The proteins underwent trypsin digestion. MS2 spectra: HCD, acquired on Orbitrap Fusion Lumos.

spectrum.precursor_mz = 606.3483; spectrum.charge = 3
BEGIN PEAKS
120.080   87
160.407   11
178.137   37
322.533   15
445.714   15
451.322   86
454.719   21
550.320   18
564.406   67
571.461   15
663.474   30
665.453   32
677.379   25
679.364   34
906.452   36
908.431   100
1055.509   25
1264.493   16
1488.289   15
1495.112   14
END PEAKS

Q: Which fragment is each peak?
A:
451.322: y1
564.406: y2
663.474: y3
550.320: b3
679.364: b4
908.431: b6
1055.509: b7
120.080: immonium F

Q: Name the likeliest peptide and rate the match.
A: [TMTpro]-TGSENDFVVLK[TMTpro]
Confidence in the match: 99%
Lower-ranked matches: none